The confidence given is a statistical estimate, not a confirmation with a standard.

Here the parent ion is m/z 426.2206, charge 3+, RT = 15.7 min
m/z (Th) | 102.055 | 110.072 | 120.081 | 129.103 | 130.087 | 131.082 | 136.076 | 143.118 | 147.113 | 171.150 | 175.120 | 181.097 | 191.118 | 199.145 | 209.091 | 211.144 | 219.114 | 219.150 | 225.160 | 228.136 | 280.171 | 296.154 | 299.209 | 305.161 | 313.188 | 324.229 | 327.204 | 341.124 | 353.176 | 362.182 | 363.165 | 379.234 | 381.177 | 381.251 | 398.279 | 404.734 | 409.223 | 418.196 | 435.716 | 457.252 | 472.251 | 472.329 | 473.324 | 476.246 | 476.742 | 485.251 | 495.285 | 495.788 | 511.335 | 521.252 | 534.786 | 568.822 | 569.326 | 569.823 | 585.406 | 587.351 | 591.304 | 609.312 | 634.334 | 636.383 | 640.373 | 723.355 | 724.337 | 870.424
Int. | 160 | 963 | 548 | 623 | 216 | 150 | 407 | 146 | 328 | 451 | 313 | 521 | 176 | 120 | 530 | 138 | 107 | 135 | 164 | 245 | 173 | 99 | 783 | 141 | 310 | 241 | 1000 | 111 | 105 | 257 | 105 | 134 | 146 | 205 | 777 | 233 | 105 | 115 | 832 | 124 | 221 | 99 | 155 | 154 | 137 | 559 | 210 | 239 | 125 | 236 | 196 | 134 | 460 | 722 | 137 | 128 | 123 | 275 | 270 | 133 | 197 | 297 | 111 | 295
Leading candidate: (pyro)-QPVVFNHSTHK
Conf.: 0.99
Mods: cyclisation to pyroglutamate on the N-terminus; Chemical formula: C58H85N17O16; Calculated monoisotopic mass: 1275.6360 Da; Mass error: +3.1 ppm; Backbone bonds with an ion: 7 of 10; Protein match: Cytochrome c3 (DVU_3171, P00131); Location: 38-48; Taxon: Nitratidesulfovibrio vulgaris; Neutral mass: 1275.640 Da
Interpreted peaks:
147.113  y1
472.251  y4
609.312  y5
305.161  y5++
723.355  y6
362.182  y6++
870.424  y7
435.716  y7++
485.251  y8++
534.786  y9++
209.091  b2
129.103  y1-H2O
130.087  y1-NH3
591.304  y5-H2O
296.154  y5-H2O++
353.176  y6-H2O++
476.246  y8-H2O++
476.742  y8-NH3++
181.097  a2
280.171  a3
110.072  immonium H
120.081  immonium F

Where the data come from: Species listed for the study: Nitratidesulfovibrio vulgaris str. Hildenborough and Methanococcus maripaludis S2. Recorded for this sample: material: whole cells; medium: CCMA medium, anaerobic, 37 °C; time: stationary phase. The digest was prepared with trypsin. Setup: Orbitrap Exploris 480, HCD.